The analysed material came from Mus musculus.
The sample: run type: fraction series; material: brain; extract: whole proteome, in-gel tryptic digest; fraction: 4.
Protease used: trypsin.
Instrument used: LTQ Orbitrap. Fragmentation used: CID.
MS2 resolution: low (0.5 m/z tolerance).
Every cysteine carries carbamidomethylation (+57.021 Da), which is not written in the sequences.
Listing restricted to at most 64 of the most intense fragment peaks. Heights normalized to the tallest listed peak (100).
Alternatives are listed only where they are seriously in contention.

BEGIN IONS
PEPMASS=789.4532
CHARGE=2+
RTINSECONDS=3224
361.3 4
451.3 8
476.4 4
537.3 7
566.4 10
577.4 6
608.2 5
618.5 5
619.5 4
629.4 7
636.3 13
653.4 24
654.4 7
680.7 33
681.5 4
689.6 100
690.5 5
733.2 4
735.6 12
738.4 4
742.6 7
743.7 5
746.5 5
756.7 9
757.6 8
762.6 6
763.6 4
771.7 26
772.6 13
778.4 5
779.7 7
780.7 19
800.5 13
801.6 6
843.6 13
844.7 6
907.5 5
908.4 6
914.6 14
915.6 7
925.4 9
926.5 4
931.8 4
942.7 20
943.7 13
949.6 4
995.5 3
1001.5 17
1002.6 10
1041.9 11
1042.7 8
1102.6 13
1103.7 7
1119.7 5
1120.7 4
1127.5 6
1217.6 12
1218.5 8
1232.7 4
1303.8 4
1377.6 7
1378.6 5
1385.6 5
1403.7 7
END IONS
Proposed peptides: {"LNDGHVVTLGLLAQK": 0.99}
Modifications: none; Calculated monoisotopic mass: 1576.8937 Da; Error: -1.2 ppm; Backbone bonds with an ion: 9 of 14; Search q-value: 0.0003; Neutral mass: 1576.892 Da; Residues whose order the peaks leave open: N2-H5, G10-L11, Q14-K15
Annotated peaks:
537.3	b5
629.4	y6
636.3	b6
733.2	y14++
735.6	b7
742.6	y7
780.7	p-H2O++
843.6	y8
844.7	y8 13C
942.7	y9
943.7	y9 13C
949.6	b9
1041.9	y10
1042.7	y10 13C
1102.6	b11-NH3
1103.7	b11-NH3 13C
1119.7	b11
1120.7	b11 13C
1232.7	b12
1303.8	b13